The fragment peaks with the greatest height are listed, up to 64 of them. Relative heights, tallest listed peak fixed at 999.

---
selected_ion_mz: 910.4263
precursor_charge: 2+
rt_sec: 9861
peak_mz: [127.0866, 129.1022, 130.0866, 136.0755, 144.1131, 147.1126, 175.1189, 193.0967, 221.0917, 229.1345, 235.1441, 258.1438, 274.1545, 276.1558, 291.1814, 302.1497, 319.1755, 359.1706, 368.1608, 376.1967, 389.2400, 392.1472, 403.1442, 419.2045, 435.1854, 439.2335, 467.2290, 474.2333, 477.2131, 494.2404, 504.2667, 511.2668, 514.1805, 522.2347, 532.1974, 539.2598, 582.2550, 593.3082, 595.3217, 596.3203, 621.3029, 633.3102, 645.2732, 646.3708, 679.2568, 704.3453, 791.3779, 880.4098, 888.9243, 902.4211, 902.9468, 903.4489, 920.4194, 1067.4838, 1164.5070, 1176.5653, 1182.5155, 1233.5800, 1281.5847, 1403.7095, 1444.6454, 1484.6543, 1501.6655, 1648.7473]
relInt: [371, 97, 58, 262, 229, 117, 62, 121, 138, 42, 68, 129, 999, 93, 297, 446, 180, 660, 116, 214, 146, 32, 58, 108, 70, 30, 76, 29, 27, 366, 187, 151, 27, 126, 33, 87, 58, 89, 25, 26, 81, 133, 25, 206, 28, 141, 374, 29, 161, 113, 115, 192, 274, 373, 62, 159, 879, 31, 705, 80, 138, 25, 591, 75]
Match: (carb)-KFGYVDFESAEDLEK, 75%; else K(carb)FGYVDFESAEDLEK, 25%
The doubt is over which residue is modified.
Neutral mass: 1818.838 Da
Peak annotations (best match): 147.11: y1; 276.16: y2; 389.24: y3; 504.27: y4; 633.31: y5; 704.35: y6; 791.38: y7; 920.42: y8; 1067.48: y9; 1182.52: y10; 1281.58: y11; 1444.65: y12; 1501.67: y13; 1648.75: y14; 319.18: b2; 376.20: b3; 539.26: b4; 129.10: y1-18; 130.09: y1-17; 258.14: y2-18; 1164.51: y10-18; 1484.65: y13-17; 302.15: b2-17; 359.17: b3-17; 522.23: b4-17; 621.30: b5-17; 144.11: a1; 291.18: a2; 511.27: a4; 193.10: internal-GY-28; 221.09: internal-GY; 368.16: internal-FGY; 392.15: internal-DFE; 403.14: internal-SAED; 435.19: internal-GYVD; 467.23: internal-FGYV; 136.08: Y immonium

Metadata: Source species: Homo sapiens. Sample conditions: strain: LoVo. Digestion protease: trypsin. Spectra were acquired by HCD fragmentation.